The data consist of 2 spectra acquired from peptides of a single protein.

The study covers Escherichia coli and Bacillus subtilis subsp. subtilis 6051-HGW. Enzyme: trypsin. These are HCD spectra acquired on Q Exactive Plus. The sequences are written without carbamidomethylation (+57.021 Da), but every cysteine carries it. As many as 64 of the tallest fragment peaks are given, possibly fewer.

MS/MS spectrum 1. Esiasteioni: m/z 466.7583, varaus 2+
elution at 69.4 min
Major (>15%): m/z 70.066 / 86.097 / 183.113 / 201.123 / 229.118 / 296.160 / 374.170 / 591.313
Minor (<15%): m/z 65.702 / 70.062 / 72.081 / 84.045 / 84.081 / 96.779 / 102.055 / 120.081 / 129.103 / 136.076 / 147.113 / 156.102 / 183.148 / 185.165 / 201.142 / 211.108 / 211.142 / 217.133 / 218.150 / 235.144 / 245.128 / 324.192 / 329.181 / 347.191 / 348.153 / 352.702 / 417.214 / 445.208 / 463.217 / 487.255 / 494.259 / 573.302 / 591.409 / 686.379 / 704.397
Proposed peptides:
* EVLPFEAK (confidence 99%)
Peak assignments: y1 (147.113); y2 (218.150); y3 (347.191); y4 (494.259); y5 (591.313); y5^2 (296.160); y6 (704.397); y6^2 (352.702); b2 (229.118); y1-H2O (129.103); y3-H2O (329.181); y5-H2O (573.302); b2-H2O (211.108); b3-H2O (324.192); a1 (102.055); a2 (201.123); LP-CO internal (183.148); LP internal (211.142); PF-CO internal (217.133); PF internal (245.128); FEA internal (348.153); PFE internal (374.170); PFEA internal (445.208); LPFE internal (487.255); imm(P) (70.066); imm(V) (72.081); imm(E-H2O) (84.045); imm(K-NH3) (84.081); imm(L/I) (86.097); imm(F) (120.081)

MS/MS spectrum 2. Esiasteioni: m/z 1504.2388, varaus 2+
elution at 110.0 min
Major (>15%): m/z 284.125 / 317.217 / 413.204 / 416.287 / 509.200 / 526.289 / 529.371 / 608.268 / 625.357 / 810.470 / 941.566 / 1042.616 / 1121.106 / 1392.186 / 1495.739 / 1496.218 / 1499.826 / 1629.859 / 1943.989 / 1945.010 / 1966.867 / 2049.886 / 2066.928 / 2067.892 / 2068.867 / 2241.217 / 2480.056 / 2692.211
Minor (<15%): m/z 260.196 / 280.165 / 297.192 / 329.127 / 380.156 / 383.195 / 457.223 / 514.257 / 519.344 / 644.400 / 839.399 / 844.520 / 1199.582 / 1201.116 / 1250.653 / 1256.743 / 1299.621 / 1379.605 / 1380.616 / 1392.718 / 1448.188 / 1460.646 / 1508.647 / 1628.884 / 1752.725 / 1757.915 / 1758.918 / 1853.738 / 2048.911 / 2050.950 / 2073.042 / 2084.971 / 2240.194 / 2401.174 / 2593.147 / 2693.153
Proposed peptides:
* (-17.03)-QNPGEVCPAKWEEGGETLTPSLDLVGKI (confidence 99%)
Peak assignments: y2 (260.196); y3 (317.217); y4 (416.287); y5 (529.371); y6 (644.400); y8 (844.520); y9 (941.566); y10 (1042.616); y12 (1256.743); y15 (1499.826); y16 (1628.884); y17 (1757.915); y18 (1943.989); y21 (2240.194); b4 (380.156); b5 (509.200); b6 (608.268); b12 (1379.605); b13 (1508.647); b19 (2066.928); b19-H2O (2048.911); b19-NH3 (2049.886); precursor-NH3^2 (1495.739); PGE internal (284.125); PAK internal (297.192); CPA internal (329.127); PGEV internal (383.195); PSLD internal (413.204); CPAK internal (457.223); PSLDL internal (526.289); PSLDLV internal (625.357); y17 13C (1758.918)

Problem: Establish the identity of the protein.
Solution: Alkyl hydroperoxide reductase C (ahpC, P80239, Bacillus subtilis).

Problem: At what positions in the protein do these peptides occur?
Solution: EVLPFEAK (7-14), QNPGEVCPAKWEEGGETLTPSLDLVGKI (160-187).

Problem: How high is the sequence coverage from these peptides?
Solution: 36 of 187 amino acid residues (19%).